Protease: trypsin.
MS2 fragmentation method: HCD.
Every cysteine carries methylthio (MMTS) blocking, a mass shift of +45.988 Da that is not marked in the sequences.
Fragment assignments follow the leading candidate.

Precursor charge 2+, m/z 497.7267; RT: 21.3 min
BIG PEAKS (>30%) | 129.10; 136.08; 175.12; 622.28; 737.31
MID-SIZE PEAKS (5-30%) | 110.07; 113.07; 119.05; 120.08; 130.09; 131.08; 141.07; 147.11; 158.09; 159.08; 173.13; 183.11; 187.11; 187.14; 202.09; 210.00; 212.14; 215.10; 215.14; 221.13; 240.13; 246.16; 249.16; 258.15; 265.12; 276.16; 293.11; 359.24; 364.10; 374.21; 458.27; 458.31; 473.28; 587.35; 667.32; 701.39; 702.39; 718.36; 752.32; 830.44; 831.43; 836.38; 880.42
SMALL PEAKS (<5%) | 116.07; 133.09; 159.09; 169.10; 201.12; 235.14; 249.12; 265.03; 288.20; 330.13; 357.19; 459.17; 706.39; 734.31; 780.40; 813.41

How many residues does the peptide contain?
Length: 9 residues.

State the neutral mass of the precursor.
Result 993.439 Da; calc: (m/z − 1.00728) × 2.

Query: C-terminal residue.
Arginine, R.

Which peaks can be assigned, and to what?
175.12	y_1
246.16	y_2
374.21	y_3
473.28	y_4
622.28	y_5
737.31	y_6
836.38	y_7
159.08	b_2
258.15	b_3
158.09	y_1-17
357.19	y_3-17
141.07	b_2-18
240.13	b_3-18
131.08	a_2
364.10	int. VDC

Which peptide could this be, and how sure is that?
1) GTVDCVQAR 99%
Likely co-fragmented peptide: YENEVALR, charge 2, m/z 497.25; its peaks: y_2 288.20, b_2 293.11, y_3 359.24, y_4 458.31, y_5 587.35, y_6 701.39, y_7 830.44